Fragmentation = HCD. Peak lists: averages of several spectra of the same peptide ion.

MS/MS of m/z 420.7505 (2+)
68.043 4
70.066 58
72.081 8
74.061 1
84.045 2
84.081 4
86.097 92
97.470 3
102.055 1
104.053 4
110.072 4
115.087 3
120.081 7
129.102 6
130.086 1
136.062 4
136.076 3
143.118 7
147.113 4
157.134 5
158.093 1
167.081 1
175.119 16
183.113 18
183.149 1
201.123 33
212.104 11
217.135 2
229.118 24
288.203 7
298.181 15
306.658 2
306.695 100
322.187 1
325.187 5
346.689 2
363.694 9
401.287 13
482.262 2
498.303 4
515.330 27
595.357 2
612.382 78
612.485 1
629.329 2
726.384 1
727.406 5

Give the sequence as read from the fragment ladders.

A neutral mass of 839.486 Da follows from the precursor at m/z 420.7505 with charge 2+.

y series from the C-terminal end, starting value H2O + H+ (19.018):
y1 175.119: +156.101 = R
y2 288.203: +113.084 = L/I
y3 401.287: +113.084 = L/I
y4 515.330: +114.043 = N
y5 612.382: +97.052 = P
y6 727.406: +115.024 = D
Whole peptide (MH+) minus the last y ion: 113.09 = L/I

Spectrum assigned to LDPNLLR (calc. 839.487 Da). Note that the steps do not separate L from I.

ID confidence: very strong, 99%
Fragment annotation: imm. P = 70.066, imm. L/I = 86.097, y1-NH3 = 158.093, y1 = 175.119, a2 = 201.123, PN internal = 212.104, b2 = 229.118, y2 = 288.203, y5++ = 306.695, PNL internal = 325.187, y3 = 401.287, y4-NH3 = 498.303, y4 = 515.330, y5-NH3 = 595.357, y5 = 612.382, y6 = 727.406